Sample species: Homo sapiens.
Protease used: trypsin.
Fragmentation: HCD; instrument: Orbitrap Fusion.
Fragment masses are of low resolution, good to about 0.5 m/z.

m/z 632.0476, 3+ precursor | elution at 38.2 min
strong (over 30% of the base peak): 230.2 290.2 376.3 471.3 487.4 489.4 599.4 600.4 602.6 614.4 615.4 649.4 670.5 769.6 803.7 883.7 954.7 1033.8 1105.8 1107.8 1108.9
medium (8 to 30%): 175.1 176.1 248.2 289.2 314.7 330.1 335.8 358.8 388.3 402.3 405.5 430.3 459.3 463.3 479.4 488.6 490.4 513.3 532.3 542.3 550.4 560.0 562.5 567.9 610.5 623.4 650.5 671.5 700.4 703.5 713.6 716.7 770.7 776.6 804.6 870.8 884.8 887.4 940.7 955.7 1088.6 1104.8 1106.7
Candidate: [+229.1629]-AAVQAVNAHSNILK[+229.1629], confident, 99%
Modified residues: a TMT 6/10/11-plex tag on the N-terminus and a TMT 6/10/11-plex tag on K14 | Formula: C78[13C]8H146N22[15N]2O23 | Calculated mass: 1893.1202 Da | Matched intensity: 38% | Backbone bonds with an ion: 11 of 13 | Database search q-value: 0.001 | Organism: Homo sapiens | Neutral mass: 1893.121 Da | Order not shown by the fragments: A2-Q4
Identified fragments: {"803.7": "y5+", "670.5": "b5+", "489.4": "y2+", "954.7": "b8+", "376.3": "y1+", "883.7": "b7+", "599.4": "b4+", "769.6": "b6+", "602.6": "y3+", "716.7": "y4+", "804.6": "y5+ M+1", "955.7": "b8+ M+1", "770.7": "b6+ M+1", "940.7": "y6+", "703.5": "b12++ or y11-H2O++", "884.8": "b7+ M+1", "532.3": "y13+++", "490.4": "y2+ M+1", "671.5": "b5+ M+1"}